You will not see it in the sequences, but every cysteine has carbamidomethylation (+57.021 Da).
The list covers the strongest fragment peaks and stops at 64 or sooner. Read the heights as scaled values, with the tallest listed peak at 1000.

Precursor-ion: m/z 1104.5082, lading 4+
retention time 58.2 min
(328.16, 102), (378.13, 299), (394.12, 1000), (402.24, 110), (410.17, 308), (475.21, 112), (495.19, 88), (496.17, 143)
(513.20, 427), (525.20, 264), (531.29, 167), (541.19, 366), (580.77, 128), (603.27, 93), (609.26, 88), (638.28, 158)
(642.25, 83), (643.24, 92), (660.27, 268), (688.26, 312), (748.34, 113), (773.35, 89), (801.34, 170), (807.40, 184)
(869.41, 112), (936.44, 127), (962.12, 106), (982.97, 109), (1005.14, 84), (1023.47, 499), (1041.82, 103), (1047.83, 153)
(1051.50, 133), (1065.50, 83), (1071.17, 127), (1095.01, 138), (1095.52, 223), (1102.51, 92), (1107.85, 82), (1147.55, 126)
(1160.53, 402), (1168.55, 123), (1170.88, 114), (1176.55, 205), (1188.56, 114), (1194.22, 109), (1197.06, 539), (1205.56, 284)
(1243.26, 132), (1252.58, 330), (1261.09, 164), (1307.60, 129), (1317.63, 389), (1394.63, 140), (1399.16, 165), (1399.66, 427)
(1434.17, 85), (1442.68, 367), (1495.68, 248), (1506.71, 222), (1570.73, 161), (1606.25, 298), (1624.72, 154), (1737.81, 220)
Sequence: YDDFFLSSTQAQQSYLQGFSHNILETSFHSEFEEINR
Reliability: firm, 99%
PTMs: none | Molecular formula: C198H280N50O66 | Monoisotopic mass: 4414.0091 Da | Cleavages seen: 30 of 36 | Measured neutral mass: 4414.004 Da | Order not shown by the fragments: Y1-D3, T9-Q10, N22-I23, I35-R37
Fragment ions:
  402.24 y3 +INR
  531.29 y4 +E
  807.40 y6 +FE
  936.44 y7 +E
  1023.47 y8 +S
  1160.53 y9 +H
  580.77 y9(2+)
  1307.60 y10 +F
  1394.63 y11 +S
  1495.68 y12 +T
  748.34 y12(2+)
  1624.72 y13 +E
  1737.81 y14 +L
  869.41 y14(2+)
  982.97 y16(2+) +NI
  1051.50 y17(2+) +H
  1095.01 y18(2+) +S
  1168.55 y19(2+) +F
  1197.06 y20(2+) +G
  1261.09 y21(2+) +Q
  1317.63 y22(2+) +L
  1399.16 y23(2+) +Y
  1442.68 y24(2+) +S
  962.12 y24(3+)
  1506.71 y25(2+) +Q
  1570.73 y26(2+) +Q
  1606.25 y27(2+) +A
  1071.17 y27(3+)
  1147.55 y29(3+) +TQ
  1176.55 y30(3+) +S
  1205.56 y31(3+) +S
  1243.26 y32(3+) +L
  394.12 b3 +YDD
  541.19 b4 +F
  688.26 b5 +F
  801.34 b6 +L
  1252.58 b32(3+)
  1188.56 y20-NH3(2+)
  1434.17 y24-NH3(2+)
  513.20 a4
  660.27 a5
  773.35 a6
  328.16 int. QAQ
  378.13 int. DDF
  410.17 int. DFF
  525.20 int. DDFF
  1095.52 y18(2+)+i
  1399.66 y23(2+)+i

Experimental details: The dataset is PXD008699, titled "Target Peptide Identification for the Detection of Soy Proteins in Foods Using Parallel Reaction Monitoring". The material is from Glycine max. Sample details: material: seed (soy ingredient); extract: Tris-HCl urea DTT PVPP buffer, tryptic digest. Proteins were proteolysed with trypsin. The fragmentation method was HCD, and the measurements were made on Q Exactive.